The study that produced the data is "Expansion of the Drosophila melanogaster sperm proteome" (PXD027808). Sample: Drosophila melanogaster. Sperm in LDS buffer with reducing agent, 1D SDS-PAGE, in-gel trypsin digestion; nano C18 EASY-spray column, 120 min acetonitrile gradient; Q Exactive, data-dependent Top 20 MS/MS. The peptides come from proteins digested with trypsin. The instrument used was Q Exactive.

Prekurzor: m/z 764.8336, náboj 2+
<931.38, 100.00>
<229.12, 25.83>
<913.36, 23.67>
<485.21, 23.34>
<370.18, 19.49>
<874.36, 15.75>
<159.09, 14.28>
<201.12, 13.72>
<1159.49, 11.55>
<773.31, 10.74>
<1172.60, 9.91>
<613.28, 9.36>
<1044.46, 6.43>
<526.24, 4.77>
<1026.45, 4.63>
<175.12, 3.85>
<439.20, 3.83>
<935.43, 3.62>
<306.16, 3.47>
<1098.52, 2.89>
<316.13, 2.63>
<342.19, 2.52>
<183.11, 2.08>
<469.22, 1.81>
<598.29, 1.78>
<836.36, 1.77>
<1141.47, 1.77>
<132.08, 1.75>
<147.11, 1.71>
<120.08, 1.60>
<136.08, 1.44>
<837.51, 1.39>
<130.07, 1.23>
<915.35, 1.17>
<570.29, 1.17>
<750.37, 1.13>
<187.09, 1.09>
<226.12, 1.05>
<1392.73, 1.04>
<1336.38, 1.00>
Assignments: 175.12 y1+ +R; 306.16 y2+ +M; 469.22 y3+ +Y; 526.24 y4+ +G; 613.28 y5+ +S; 773.31 y6+ +C(cam); 874.36 y7+ +T; 931.38 y8+ +G; 1044.46 y9+ +I; 1159.49 y10+ +D; 370.18 b3+ +C(pyrocam)II; 485.21 b4+ +D; 598.29 b5+ +I; 913.36 y8-H2O+; 1026.45 y9-H2O+; 1141.47 y10-H2O+; 342.19 a3+; 570.29 a5+; 201.12 int(ID-CO); 229.12 int(ID); 136.08 Y immonium
Peptide call: C(pyrocam)IIDIGTC(cam)SGYMR, probability 0.70; else anything else, probability 0.30
Neutral mass: 1527.653 Da